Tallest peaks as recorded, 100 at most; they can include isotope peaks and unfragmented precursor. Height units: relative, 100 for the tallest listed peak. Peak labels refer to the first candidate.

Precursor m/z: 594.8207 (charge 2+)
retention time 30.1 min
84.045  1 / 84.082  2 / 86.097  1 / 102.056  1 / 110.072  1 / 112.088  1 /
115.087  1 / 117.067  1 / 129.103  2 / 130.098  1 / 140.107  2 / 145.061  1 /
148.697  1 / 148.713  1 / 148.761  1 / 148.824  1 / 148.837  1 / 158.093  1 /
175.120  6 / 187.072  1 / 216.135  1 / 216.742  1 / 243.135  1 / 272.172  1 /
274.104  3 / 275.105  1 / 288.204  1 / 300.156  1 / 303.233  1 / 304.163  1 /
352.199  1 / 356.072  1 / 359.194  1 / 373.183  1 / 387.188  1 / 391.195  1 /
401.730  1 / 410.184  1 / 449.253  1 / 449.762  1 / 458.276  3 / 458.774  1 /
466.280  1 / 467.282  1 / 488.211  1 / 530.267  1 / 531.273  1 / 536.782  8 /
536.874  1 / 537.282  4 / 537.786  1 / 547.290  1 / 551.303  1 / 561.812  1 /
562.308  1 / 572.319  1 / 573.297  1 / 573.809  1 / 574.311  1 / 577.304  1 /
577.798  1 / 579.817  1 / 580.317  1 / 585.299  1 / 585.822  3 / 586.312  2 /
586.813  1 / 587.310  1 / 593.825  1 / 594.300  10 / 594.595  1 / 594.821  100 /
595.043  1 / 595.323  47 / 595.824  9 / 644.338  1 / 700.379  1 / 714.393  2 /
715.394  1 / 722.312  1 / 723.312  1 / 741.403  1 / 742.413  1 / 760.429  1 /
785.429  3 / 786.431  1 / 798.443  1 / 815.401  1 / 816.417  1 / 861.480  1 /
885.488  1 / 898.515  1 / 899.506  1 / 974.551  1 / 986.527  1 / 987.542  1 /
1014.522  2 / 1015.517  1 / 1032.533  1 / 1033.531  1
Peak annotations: precursor 2+ (594.821), precursor 2+ 13C (595.323), precursor 2+ 13C2 (595.824), y1 (175.120), y6-NH3 (785.429), b3 (274.104), y7 2+ (458.276), precursor-H2O 2+ (585.822), b9 (1014.522), precursor-NH3 2+ (586.312), y5-NH3 (714.393), y4-NH3 (530.267), y7-NH3 (898.515), y3 (391.195), b2 (145.061), y7 2+ 13C (458.774), precursor-NH3 2+ 13C (586.813), immonium E (102.056), a9 (986.527), b4 (387.188), immonium L/I (86.097), y6-NH3 13C (786.431), b9 13C (1015.517), y7-NH3 2+ (449.762), immonium R-NH3 (112.088), y5-NH3 13C (715.394), b7 (798.443), immonium E-H2O (84.045), y1-NH3 (158.093), y4 (547.290), y2 (304.163), a2 (117.067), y6 2+ (401.730), precursor-NH3 2+ 13C2 (587.310), int GEL (300.156), y4-NH3 13C (531.273), b3 13C (275.105), y9 2+ (551.303), int GE (187.072), int EL (243.135), y3-H2O (373.183), b8 (885.488), a4 (359.194)
Possible identities:
1. SGELAK(prop)RSER [0.90]
Mods: propionylation on K6
Chemical formula: C48H85N17O18
Theoretical neutral mass: 1187.6258 Da
Share of listed intensity explained: 79%
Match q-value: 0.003
Protein: Flap endonuclease 1 (FEN1, P39748)
Residues: 94-103
Species: Homo sapiens

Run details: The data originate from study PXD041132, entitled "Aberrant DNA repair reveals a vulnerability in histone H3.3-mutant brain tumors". Source species: Homo sapiens. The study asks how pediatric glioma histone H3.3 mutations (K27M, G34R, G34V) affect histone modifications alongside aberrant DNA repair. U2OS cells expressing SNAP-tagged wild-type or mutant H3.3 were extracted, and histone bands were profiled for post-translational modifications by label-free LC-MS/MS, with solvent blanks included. The sample: strain: U2OS; material: cells (histone gel bands from total extract). The protein sample was treated with trypsin for digestion. Acquisition details: instrument Q Exactive HF, fragmentation HCD.